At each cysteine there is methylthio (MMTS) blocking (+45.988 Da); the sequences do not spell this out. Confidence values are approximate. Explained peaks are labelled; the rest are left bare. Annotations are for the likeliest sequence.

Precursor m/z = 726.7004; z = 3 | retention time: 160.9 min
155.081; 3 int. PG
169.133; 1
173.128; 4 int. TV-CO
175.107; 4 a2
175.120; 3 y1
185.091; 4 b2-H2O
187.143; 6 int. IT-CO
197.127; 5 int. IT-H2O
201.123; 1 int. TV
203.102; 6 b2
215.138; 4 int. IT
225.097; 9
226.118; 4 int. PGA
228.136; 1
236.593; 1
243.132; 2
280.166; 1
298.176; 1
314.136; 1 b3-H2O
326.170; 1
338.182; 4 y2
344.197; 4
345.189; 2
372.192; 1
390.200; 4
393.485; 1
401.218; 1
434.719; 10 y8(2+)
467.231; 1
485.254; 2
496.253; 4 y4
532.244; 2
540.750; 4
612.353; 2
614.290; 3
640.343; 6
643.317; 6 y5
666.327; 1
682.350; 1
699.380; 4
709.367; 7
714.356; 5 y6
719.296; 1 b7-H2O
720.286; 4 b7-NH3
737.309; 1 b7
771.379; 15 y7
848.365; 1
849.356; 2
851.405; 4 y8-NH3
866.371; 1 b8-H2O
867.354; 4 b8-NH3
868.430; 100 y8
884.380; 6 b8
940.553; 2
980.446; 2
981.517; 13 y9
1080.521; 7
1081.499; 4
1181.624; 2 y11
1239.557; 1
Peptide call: TTESNFGFITVLPGAFSAYR - 99%
Modified residues: none | Formula: C101H148N24O30 | Bond coverage: 12 of 19 | Species: Saccharomyces cerevisiae | Order not fixed by the main ion series: E3-G7, T10-V11, S17-A18

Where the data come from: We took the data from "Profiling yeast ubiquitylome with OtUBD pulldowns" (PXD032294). In terms of species, the sample is from Saccharomyces cerevisiae. Sample conditions: material: whole cell lysate, affinity pulldown eluate; medium: YPD; time: mid-exponential phase. The peptides result from digestion with trypsin. MS used: Q Exactive.